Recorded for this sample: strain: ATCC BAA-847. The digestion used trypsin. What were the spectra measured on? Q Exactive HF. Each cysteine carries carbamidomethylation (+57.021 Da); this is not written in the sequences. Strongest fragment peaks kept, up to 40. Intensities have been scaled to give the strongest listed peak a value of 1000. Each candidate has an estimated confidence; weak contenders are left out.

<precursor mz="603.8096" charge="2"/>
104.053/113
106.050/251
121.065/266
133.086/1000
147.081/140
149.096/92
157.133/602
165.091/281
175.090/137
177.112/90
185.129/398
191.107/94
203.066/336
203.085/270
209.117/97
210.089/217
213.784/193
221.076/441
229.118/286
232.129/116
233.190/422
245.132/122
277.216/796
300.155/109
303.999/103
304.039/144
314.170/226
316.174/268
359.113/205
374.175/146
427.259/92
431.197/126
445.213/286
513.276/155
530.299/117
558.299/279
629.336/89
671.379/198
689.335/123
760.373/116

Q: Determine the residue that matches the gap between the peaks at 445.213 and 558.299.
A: That is a gap of 113.086, so it matches leucine or isoleucine (L/I) (residue mass 113.084).

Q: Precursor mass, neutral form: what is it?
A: Subtract 1.00728 from the m/z and multiply the result by 2: 1205.605 Da.

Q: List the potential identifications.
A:
  ALEMLIMALDS (99%)

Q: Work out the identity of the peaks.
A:
- 157.133: a2
- 221.076: y2
- 185.129: b2
- 203.066: y2-H2O
- 445.213: b4
- 558.299: b5
- 106.050: y1
- 314.170: b3
- 671.379: b6
- 374.175: int(LEM)
- 431.197: int(MALD)
- 530.299: a5
- 104.053: immonium M
- 300.155: int(ALD)